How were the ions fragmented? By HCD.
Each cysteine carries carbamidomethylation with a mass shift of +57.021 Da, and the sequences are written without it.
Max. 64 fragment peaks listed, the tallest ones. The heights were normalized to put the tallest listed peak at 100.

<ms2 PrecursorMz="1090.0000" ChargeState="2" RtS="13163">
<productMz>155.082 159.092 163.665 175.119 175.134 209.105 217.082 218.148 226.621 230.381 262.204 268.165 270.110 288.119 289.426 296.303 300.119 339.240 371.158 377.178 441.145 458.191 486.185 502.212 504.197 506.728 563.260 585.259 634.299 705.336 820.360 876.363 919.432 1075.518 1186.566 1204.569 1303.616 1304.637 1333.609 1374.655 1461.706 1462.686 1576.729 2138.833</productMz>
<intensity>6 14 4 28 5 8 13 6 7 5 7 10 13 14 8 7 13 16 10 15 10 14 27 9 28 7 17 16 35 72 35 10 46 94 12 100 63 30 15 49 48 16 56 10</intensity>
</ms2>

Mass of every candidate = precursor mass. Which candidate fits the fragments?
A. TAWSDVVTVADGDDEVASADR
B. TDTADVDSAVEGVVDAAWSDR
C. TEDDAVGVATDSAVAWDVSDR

Option B, TDTADVDSAVEGVVDAAWSDR.

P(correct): 99%
Peaks accounted for:
175.119  y1
377.178  y3
563.260  y4
634.299  y5
705.336  y6
820.360  y7
919.432  y8
1075.518  y10
1204.569  y11
1303.616  y12
1374.655  y13
1461.706  y14
1576.729  y15
217.082  b2
504.197  b5
876.363  b9
1186.566  y11-H2O
300.119  b3-H2O
371.158  b4-H2O
486.185  b5-H2O
585.259  b6-H2O
270.110  internal-DTA-H2O
288.119  internal-DTA
159.092  immonium W